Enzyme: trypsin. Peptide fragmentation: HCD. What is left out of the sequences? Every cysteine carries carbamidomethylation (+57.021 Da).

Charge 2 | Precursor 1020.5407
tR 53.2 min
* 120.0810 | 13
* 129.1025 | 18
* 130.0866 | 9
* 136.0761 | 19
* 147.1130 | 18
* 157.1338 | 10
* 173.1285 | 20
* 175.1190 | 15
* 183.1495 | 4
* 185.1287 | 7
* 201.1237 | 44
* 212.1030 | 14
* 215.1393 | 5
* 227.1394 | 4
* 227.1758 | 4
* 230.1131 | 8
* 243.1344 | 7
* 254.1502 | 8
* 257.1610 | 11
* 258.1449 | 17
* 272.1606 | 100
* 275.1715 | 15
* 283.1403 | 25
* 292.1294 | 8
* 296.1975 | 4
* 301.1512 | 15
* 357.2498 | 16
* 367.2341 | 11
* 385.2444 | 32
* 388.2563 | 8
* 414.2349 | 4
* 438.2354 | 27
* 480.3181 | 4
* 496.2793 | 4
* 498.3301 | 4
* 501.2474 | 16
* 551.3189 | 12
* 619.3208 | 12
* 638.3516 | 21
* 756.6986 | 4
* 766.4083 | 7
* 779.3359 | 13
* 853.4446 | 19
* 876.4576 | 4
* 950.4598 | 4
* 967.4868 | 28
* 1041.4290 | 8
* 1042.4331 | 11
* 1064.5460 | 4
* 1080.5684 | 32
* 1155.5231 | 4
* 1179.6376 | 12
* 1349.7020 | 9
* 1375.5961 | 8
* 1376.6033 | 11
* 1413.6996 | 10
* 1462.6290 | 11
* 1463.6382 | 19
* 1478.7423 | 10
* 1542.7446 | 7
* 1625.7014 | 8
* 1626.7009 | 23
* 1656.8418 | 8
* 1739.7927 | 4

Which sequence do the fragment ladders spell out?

Since the precursor at m/z 1020.5407 has charge 2+, its neutral mass is 2039.067 Da.

The y series goes from the C-terminus, and its starting value is water plus a proton (19.018):
y1 147.1130: +128.0952 = K
y2 275.1715: +128.0585 = Q
y3 438.2354: +163.0639 = Y
y4 551.3189: +113.0835 = L/I
y5 638.3516: +87.0327 = S
y6 766.4083: +128.0567 = Q
y7 853.4446: +87.0363 = S
y8 967.4868: +114.0422 = N
y9 1080.5684: +113.0816 = L/I
y10 1179.6376: +99.0692 = V
y12 1413.6996: +234.0620 = a gap that could be M(+15.99) + S
y13 1542.7446: +129.0450 = E
Taking the last y ion from MH+ leaves 497.33 = an unread stretch

The b ladder begins at 1.007 (a proton) and is read from the N-terminus:
b2 201.1237: +200.1164 = a gap that could be L/I + S, or T + V
b3 272.1606: +71.0369 = A
b4 385.2444: +113.0838 = L/I
b5 498.3301: +113.0857 = L/I

Sequence with mass gaps: <200.1164>ALLE<234.0620>VLNSQSLYQK. I and L are not distinguished.

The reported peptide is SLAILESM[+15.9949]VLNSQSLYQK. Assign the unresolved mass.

The gap of 200.1164 is SL, calculated 200.116.
The gap of 234.0620 is SM[+15.9949], calculated 234.067.
Calculated mass 2039.061 Da; observed 2039.067 Da.

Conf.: 99%
What each peak is: y1-H2O 129.1025, y1-NH3 130.0866, imm. Y 136.0761, y1 147.1130, internal LA-CO 157.1338, a2 173.1285, internal LA 185.1287, b2 201.1237, internal LE-CO 215.1393, internal IL 227.1758, internal LE 243.1344, b3-H2O 254.1502, y2-H2O 257.1610, y2-NH3 258.1449, b3 272.1606, y2 275.1715, internal YQ 292.1294, a4 357.2498, b4-H2O 367.2341, b4 385.2444, y3 438.2354, b5-H2O 480.3181, b5 498.3301, y4 551.3189, y5 638.3516, y6 766.4083, y7 853.4446, y8-NH3 950.4598, y8 967.4868, y9 1080.5684, y10 1179.6376, y12-CH4SO 1349.7020, y12 1413.6996, y13-CH4SO 1478.7423, y13 1542.7446
Another precursor seems to contribute: AASAIYSGYIFDYDYYR/2 at m/z 1019.47, with y1 175.1190, b3 230.1131, b4 301.1512, b5 414.2349, y3 501.2474, y5 779.3359, y7 1041.4290